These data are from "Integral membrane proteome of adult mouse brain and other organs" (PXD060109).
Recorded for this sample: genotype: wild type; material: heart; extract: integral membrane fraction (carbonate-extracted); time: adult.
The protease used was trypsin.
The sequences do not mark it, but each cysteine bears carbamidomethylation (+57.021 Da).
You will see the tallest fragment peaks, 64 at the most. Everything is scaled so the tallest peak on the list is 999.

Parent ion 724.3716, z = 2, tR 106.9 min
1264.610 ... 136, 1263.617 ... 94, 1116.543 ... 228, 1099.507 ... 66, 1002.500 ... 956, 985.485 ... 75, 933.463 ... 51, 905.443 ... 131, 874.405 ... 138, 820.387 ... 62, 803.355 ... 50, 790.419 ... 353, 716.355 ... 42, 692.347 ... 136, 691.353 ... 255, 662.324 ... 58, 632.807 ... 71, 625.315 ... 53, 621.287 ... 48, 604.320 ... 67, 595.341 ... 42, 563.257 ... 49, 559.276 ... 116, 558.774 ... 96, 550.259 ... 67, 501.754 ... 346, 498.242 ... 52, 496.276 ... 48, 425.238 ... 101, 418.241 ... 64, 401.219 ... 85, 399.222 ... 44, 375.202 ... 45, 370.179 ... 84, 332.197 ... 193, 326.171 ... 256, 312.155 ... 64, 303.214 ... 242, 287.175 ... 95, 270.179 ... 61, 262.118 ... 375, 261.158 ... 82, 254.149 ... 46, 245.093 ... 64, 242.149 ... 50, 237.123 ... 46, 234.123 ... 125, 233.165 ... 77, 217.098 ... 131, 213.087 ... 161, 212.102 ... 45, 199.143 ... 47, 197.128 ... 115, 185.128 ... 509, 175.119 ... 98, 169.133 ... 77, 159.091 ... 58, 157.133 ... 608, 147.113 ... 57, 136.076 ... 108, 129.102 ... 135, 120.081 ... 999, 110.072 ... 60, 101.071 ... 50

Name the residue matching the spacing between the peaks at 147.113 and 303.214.
Taking the difference yields 156.101, in agreement with arginine (R), residue mass 156.101.

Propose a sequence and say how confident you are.
ALFNPDVSWDRK [99%]

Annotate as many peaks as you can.
120.081 -> imm(F); 129.102 -> y1-H2O; 147.113 -> y1; 157.133 -> a2; 159.091 -> imm(W); 185.128 -> b2; 212.102 -> internal NP; 213.087 -> internal PD; 233.165 -> internal LF-CO; 234.123 -> internal FN-CO; 261.158 -> internal LF; 262.118 -> internal FN; 303.214 -> y2; 312.155 -> internal PDV; 332.197 -> b3; 375.202 -> internal LFN; 418.241 -> y3; 501.754 -> y8++; 550.259 -> y9-NH3++; 558.774 -> y9++; 559.276 -> y9++ isotope; 604.320 -> y4; 691.353 -> y5; 790.419 -> y6; 905.443 -> y7; 1002.500 -> y8; 1099.507 -> y9-NH3; 1116.543 -> y9; 1263.617 -> y10; 1264.610 -> y10 isotope